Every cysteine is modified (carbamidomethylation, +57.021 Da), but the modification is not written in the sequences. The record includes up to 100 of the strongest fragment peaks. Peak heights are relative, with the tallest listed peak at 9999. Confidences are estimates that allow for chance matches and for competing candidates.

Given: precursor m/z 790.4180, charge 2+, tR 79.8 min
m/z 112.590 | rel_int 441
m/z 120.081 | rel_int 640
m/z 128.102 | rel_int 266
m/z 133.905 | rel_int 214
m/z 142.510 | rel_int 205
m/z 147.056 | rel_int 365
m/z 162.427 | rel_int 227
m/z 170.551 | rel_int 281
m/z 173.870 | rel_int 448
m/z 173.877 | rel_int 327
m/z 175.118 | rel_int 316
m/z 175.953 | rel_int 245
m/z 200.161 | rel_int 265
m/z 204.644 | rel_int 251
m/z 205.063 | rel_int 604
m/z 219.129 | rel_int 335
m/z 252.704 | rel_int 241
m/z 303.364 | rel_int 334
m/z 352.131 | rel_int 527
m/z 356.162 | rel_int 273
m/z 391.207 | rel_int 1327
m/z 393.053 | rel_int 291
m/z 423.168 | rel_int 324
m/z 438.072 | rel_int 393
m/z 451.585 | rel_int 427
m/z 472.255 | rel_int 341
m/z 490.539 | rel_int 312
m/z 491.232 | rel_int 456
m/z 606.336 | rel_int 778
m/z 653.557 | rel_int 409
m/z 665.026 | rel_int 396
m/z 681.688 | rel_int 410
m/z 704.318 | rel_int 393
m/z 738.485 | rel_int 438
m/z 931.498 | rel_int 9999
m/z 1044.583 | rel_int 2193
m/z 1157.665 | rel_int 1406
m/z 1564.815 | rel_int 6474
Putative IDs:
* GM[+15.9949]FALLPLDNFGLR (secure, 99%)
Molecular formula: C73H114N18O19S
Mass error: -0.9 ppm
Share of listed intensity explained: 51%
Stretches of unproven order: G1-M2, P7-D9, N10-L13
Peaks accounted for:
* 120.081 = F immonium
* 175.118 = y1
* 205.063 = b2
* 352.131 = b3
* 423.168 = b4
* 472.255 = b5-CH4SO
* 606.336 = y5
* 931.498 = y8
* 1044.583 = y9
* 1157.665 = y10

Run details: Organism(s): Schistosoma mansoni. Enzymatic digestion was performed using trypsin. Instrument | Q Exactive HF.